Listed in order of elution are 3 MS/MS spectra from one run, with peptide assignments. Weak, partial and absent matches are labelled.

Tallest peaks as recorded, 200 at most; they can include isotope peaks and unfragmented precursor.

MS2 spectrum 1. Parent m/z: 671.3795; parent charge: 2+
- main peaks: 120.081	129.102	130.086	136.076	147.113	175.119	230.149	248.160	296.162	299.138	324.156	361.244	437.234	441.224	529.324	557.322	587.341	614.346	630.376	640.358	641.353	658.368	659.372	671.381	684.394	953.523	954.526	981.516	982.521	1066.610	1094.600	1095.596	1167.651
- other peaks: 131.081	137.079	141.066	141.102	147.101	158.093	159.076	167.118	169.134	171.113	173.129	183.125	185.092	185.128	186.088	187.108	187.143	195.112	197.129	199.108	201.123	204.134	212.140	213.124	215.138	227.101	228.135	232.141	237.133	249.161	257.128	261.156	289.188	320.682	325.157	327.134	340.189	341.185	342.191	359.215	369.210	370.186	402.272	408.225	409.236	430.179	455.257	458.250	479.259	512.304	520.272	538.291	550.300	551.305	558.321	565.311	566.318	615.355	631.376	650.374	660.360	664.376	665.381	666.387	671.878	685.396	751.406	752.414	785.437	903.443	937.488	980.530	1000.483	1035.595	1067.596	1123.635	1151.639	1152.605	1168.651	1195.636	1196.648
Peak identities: {"147.113": "y1", "248.160": "y2", "361.244": "y3", "587.341": "y5", "684.394": "y6", "785.437": "y7", "183.125": "b1", "458.250": "b4", "557.322": "b5", "658.368": "b6", "981.516": "b9", "1094.600": "b10", "129.102": "y1-H2O", "130.086": "y1-NH3", "230.149": "y2-H2O", "666.387": "y6-H2O", "370.186": "b3-NH3", "441.224": "b4-NH3", "640.358": "b6-H2O", "320.682": "b6-H2O++", "529.324": "a5", "630.376": "a6", "953.523": "a9", "1066.610": "a10", "671.381": "prec++", "167.118": "PP-CO internal", "171.113": "AV internal", "173.129": "VT-CO internal", "187.143": "LT-CO internal", "195.112": "PP internal", "197.129": "LT-H2O internal", "199.108": "TP internal", "201.123": "VT internal", "215.138": "LT internal", "227.101": "PE internal", "296.162": "TPP internal", "324.156": "PPE internal", "340.189": "PEL internal", "538.291": "PPELT internal", "120.081": "immonium F", "325.157": "PPE internal 13C", "558.321": "b5 13C", "631.376": "a6 13C", "659.372": "b6 13C", "671.878": "prec++ 13C", "685.396": "y6 13C", "954.526": "a9 13C", "982.521": "b9 13C", "1095.596": "b10 13C"}
Candidate: [Delta:H(2)C(2)]-RGFAVTPPELTK
Confidence in the match: fairly confident
Runners-up: nothing close
Modifications: an acetaldehyde adduct on the N-terminus
Backbone bonds with an ion: 8 of 11
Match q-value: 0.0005

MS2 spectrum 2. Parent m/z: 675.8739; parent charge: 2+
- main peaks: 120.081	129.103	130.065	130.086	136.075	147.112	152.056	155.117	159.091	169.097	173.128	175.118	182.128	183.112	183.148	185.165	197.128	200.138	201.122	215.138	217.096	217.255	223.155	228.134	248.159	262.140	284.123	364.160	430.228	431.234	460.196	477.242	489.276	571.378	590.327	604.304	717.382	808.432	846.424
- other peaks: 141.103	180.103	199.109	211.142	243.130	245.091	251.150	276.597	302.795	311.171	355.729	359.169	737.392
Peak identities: {"147.112": "y1", "262.140": "y2", "430.228": "y4", "364.160": "b3", "477.242": "b4", "590.327": "b5", "737.392": "b6", "808.432": "b7", "129.103": "y1-H2O", "130.086": "y1-NH3", "199.109": "a2", "284.123": "PAD internal", "120.081": "immonium F", "431.234": "y4 13C"}
Candidate: [Delta:H(2)C(2)]-EAHIIFAIPADK
Confidence in the match: fairly confident
Runners-up: nothing close
Modifications: an acetaldehyde adduct on the N-terminus
Backbone bonds with an ion: 8 of 11
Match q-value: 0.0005

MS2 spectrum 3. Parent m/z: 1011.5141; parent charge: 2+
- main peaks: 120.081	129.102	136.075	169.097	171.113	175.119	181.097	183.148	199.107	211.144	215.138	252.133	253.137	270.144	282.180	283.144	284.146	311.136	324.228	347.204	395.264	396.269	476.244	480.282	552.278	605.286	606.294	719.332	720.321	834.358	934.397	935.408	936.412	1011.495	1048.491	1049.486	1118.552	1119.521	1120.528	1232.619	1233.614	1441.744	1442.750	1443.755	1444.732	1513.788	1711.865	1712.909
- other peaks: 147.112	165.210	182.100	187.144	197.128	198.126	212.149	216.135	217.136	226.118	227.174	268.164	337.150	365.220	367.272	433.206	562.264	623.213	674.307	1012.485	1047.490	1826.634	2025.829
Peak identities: {"175.119": "y1", "347.204": "y3", "476.244": "y4", "605.286": "y5", "720.321": "y6", "834.358": "y7", "935.408": "y8", "1048.491": "y9", "1119.521": "y10", "1232.619": "y11", "1442.750": "y13", "1513.788": "y14", "1711.865": "y16", "311.136": "b2", "562.264": "b5-H2O", "283.144": "a2", "169.097": "AP internal", "171.113": "PT-CO internal", "181.097": "PT-H2O internal", "183.148": "PI-CO internal", "187.144": "LT-CO internal", "197.128": "LT-H2O internal", "199.107": "PT internal", "211.144": "PI internal", "215.138": "LT internal", "227.174": "IL internal", "252.133": "PTA-H2O internal", "270.144": "PTA internal", "282.180": "API internal", "324.228": "PIL internal", "395.264": "APIL internal", "480.282": "PTAPI internal", "120.081": "immonium F", "136.075": "immonium Y", "182.100": "PT-H2O internal 13C", "212.149": "PI internal 13C", "253.137": "PTA-H2O internal 13C", "284.146": "a2 13C", "396.269": "APIL internal 13C", "606.294": "y5 13C", "936.412": "y8 13C", "1049.486": "y9 13C", "1120.528": "y10 13C", "1233.614": "y11 13C", "1443.755": "y13 13C"}
Candidate: YFPTAPILALTNN[Deamidated]EETAR
Confidence in the match: leaning
Runners-up: YFPTAPILALTN[Deamidated]NEETAR - doubtful

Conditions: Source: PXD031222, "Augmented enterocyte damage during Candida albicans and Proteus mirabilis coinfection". The study's record names Candida albicans and Proteus mirabilis HI4320. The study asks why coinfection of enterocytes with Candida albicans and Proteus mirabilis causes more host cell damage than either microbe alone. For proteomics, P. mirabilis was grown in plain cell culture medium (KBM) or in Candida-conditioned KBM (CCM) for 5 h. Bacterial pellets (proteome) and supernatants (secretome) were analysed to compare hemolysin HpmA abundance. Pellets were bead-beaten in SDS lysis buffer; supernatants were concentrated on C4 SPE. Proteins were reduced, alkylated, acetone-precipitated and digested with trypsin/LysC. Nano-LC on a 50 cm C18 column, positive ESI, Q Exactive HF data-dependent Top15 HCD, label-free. Conditions of this sample: strain: HI4320; medium: KBM cell culture medium; treatment: none (unconditioned medium); time: 5 h. Protein digestion was performed with trypsin. Note that the instrument was Q Exactive HF.